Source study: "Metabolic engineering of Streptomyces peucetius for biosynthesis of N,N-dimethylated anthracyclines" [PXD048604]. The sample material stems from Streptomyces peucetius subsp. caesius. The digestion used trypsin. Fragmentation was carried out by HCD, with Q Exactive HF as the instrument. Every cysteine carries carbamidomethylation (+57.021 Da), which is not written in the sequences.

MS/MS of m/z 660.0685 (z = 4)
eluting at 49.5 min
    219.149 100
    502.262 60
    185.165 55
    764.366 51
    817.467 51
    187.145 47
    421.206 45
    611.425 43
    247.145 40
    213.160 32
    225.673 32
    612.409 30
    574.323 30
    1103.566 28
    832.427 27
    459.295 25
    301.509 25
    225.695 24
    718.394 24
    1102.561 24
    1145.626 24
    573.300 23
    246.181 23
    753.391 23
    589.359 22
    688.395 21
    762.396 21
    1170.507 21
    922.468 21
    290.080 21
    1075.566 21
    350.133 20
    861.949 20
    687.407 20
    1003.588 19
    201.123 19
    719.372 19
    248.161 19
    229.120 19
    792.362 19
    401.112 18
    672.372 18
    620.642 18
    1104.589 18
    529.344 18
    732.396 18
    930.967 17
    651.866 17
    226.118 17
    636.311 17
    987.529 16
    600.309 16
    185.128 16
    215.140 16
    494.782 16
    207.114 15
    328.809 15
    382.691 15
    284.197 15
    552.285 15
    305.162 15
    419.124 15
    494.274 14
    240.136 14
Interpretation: VFECELHDGLSFTN[Deamidated]GDKLDAAAVK (85%)
Modifications: deamidation on N14; Precursor error: +0.8 ppm; Stretches of unproven order: V1-F2, E3-L6, H7-L10, S11-T13, G15-K17, V23-K24
Fragment assignments:
    219.149 100 a2
    502.262 60 n/a
    185.165 55 n/a
    764.366 51 n/a
    817.467 51 n/a
    187.145 47 n/a
    421.206 45 n/a
    611.425 43 n/a
    247.145 40 b2
    213.160 32 n/a
    225.673 32 n/a
    612.409 30 n/a
    574.323 30 y6
    1103.566 28 y11 isotope
    832.427 27 n/a
    459.295 25 y5
    301.509 25 n/a
    225.695 24 n/a
    718.394 24 n/a
    1102.561 24 y11
    1145.626 24 n/a
    573.300 23 n/a
    246.181 23 y2
    753.391 23 n/a
    589.359 22 n/a
    688.395 21 n/a
    762.396 21 n/a
    1170.507 21 n/a
    922.468 21 n/a
    290.080 21 n/a
    1075.566 21 n/a
    350.133 20 n/a
    861.949 20 n/a
    687.407 20 y7
    1003.588 19 n/a
    201.123 19 n/a
    719.372 19 y14(2+)
    248.161 19 n/a
    229.120 19 n/a
    792.362 19 n/a
    401.112 18 internal ECE-H2O
    672.372 18 n/a
    620.642 18 y18(3+)
    1104.589 18 n/a
    529.344 18 n/a
    732.396 18 n/a
    930.967 17 n/a
    651.866 17 n/a
    226.118 17 n/a
    636.311 17 n/a
    987.529 16 y10
    600.309 16 n/a
    185.128 16 n/a
    215.140 16 n/a
    494.782 16 n/a
    207.114 15 n/a
    328.809 15 n/a
    382.691 15 n/a
    284.197 15 n/a
    552.285 15 n/a
    305.162 15 n/a
    419.124 15 internal ECE
    494.274 14 y10(2+)
    240.136 14 n/a